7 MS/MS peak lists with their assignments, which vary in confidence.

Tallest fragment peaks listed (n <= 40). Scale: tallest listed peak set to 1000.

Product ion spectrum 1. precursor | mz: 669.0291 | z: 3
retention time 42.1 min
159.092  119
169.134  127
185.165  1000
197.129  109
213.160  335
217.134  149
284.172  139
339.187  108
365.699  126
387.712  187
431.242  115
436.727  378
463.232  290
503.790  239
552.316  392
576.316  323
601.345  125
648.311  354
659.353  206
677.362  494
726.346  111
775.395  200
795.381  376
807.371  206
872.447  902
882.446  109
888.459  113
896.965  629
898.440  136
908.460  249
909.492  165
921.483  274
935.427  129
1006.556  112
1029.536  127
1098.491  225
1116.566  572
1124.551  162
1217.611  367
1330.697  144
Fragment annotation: 284.172 -> y2 +HK; 431.242 -> y3 +F; 601.345 -> y5 +GI; 775.395 -> y6 +C[Propionamide]; 872.447 -> y7 +P; 436.727 -> y7++; 1116.566 -> y9 +PF; 1217.611 -> y10 +T; 1330.697 -> y11 +L; 896.965 -> y15++; 213.160 -> b2 +IV; 888.459 -> y15-NH3++; 185.165 -> a2; 169.134 -> int VP-CO; 197.129 -> int VP; 463.232 -> int PVEH; 576.316 -> int PVEHL; 677.362 -> int PVEHLT
Peptide matches: {"IVPVEHLTPFPC[Propionamide]GIFHK": 0.90}
Calculated mass: 2004.0655 Da
Explained intensity: 60%
Protein: Death-associated protein kinase 1 (DAPK1, P53355)

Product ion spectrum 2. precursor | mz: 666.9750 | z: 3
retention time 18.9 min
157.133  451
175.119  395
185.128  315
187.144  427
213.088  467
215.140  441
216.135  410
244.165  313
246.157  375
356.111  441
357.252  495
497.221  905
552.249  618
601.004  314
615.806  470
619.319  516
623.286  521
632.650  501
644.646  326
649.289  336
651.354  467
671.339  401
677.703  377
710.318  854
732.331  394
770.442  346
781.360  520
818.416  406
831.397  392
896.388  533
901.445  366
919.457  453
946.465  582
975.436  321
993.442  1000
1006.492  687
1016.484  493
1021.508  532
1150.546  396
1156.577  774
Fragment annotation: 552.249 -> y5; 623.286 -> y6 +A; 710.318 -> y7 +S; 781.360 -> y8 +A; 896.388 -> y9 +D; 993.442 -> y10 +P; 497.221 -> y10++; 671.339 -> b7; 818.416 -> b8 +F; 919.457 -> b9 +T; 1006.492 -> b10 +S; 975.436 -> y10-H2O; 901.445 -> b9-H2O
Peptide matches: {"KELAGGDFTSPDASASSC[Propionamide]GK": 0.35}

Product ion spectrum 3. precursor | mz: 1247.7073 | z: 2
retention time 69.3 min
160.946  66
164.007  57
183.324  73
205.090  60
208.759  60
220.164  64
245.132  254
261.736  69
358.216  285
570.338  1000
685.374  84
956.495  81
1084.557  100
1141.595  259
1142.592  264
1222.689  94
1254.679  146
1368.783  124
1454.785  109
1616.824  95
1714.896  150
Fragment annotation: 570.338 -> y6; 1141.595 -> y13; 1254.679 -> y14 +I; 1454.785 -> y16 +SL; 245.132 -> b2 +MI; 358.216 -> b3 +I; 1142.592 -> y13 13C
Peptide matches: {"MIILPLVVC[Carbamidomethyl]SLIGGAASLDPGALGR as its M+1 isotope": 0.90}
Calculated mass: 2492.3859 Da
Explained intensity: 66%
Protein: Neutral amino acid transporter B(0) (SLC1A5, Q15758)

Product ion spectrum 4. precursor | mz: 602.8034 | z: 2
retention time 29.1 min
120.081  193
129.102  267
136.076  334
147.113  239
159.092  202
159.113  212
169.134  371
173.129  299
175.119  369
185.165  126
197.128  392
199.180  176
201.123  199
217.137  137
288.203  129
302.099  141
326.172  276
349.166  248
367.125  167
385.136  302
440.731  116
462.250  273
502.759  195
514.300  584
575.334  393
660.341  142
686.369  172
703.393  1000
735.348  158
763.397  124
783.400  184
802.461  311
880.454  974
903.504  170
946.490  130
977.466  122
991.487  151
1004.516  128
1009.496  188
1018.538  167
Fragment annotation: 175.119 -> y1 +R; 349.166 -> y2 +C[Propionamide]; 462.250 -> y3 +L; 575.334 -> y4 +L; 703.393 -> y5 +Q; 802.461 -> y6 +V; 903.504 -> y7 +T; 1018.538 -> y8 +D; 302.099 -> b3 +EGD; 686.369 -> y5-NH3; 385.136 -> b4-H2O
Peptide matches: {"EGDTVQLLC[Propionamide]R": 0.90}
Calculated mass: 1203.5918 Da
Explained intensity: 34%
Protein: Basal cell adhesion molecule (BCAM, P50895)

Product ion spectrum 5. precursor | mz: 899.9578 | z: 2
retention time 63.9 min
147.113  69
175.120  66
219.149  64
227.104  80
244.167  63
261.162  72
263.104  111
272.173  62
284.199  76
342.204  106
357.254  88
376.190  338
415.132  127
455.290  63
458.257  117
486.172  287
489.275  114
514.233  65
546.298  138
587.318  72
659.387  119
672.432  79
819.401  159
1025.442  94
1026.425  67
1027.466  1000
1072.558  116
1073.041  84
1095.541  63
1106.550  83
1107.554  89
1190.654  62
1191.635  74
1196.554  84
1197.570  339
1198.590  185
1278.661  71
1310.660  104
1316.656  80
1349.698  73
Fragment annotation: 175.120 -> y1 +R; 272.173 -> y2 +P; 458.257 -> y3 +W; 1027.466 -> y8; 514.233 -> y8++; 1197.570 -> y10 +GL; 1310.660 -> y11 +I; 261.162 -> b2 +IF; 376.190 -> b3 +D; 489.275 -> b4 +L; 659.387 -> b6 +IG; 263.104 -> int FD; 284.199 -> int LIG; 342.204 -> int DLI
Peptide matches: {"IFDLIGLPP[Oxidation]EDDWPR": 0.35, "IFDLIGLP[Oxidation]PEDDWPR": 0.30, "IFDLIGLPPEDDW[Oxidation]PR": 0.05}

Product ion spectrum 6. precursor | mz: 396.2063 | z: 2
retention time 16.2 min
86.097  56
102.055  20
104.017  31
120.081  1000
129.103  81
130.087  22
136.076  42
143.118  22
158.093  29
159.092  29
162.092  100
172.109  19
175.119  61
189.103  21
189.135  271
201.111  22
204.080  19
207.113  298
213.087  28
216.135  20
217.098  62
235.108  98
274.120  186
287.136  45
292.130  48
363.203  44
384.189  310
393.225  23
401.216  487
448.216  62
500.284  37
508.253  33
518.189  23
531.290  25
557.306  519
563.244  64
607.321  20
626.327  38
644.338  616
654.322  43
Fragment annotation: 175.119 -> y1 +R; 401.216 -> y3 +PD[Methyl]; 500.284 -> y4 +V; 557.306 -> y5 +G; 644.338 -> y6 +S; 235.108 -> b2 +FS; 292.130 -> b3 +G; 158.093 -> y1-NH3; 287.136 -> y2-NH3; 384.189 -> y3-NH3; 626.327 -> y6-H2O; 217.098 -> b2-H2O; 274.120 -> b3-H2O; 207.113 -> a2; 120.081 -> immonium F
Peptide matches: {"FSGVPD[Methyl]R": 0.65, "FSGVPDR[Methyl]": 0.25}

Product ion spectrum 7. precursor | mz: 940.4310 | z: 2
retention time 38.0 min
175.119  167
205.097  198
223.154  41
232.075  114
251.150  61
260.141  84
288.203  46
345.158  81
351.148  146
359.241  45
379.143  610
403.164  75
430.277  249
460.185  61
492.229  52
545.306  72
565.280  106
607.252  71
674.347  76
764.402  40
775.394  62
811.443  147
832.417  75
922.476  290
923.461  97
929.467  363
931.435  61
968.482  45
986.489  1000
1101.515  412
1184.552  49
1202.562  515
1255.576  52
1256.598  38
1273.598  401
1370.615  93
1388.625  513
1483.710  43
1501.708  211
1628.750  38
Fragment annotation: 175.119 -> y1 +R; 288.203 -> y2 +L; 359.241 -> y3 +A; 430.277 -> y4 +A; 545.306 -> y5 +D; 674.347 -> y6 +E; 775.394 -> y7 +T; 832.417 -> y8 +G; 929.467 -> y9 +P; 986.489 -> y10 +G; 1101.515 -> y11 +D; 1202.562 -> y12 +T; 1273.598 -> y13 +A; 1388.625 -> y14 +D; 1501.708 -> y15 +L; 379.143 -> b3 +[Carbamyl]-FGM; 492.229 -> b4 +L; 607.252 -> b5 +D; 968.482 -> y10-H2O; 1184.552 -> y12-H2O; 1370.615 -> y14-H2O; 1483.710 -> y15-H2O; 351.148 -> a3
Peptide matches: {"[Carbamyl]-FGMLDATDGPGTEDAALR": 0.65}

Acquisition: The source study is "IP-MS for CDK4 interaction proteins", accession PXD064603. The sample analysed here came from Homo sapiens. HEK-293T cells transfected with Flag-CDK4 or Flag empty vector for 48 h, NP-40 lysis, Flag M2-agarose immunoprecipitation, SDS-PAGE, in-gel digestion; Orbitrap Fusion Lumos LC-MS/MS. Sample conditions: strain: HEK-293T; material: cells; genotype: Flag-CDK4 overexpression; treatment: anti-Flag immunoprecipitation; time: 48 h after transfection; extract: Flag M2-agarose pull-down, SDS-PAGE. Proteolytic enzyme: trypsin. Recorded with HCD fragmentation (instrument: Orbitrap Fusion Lumos).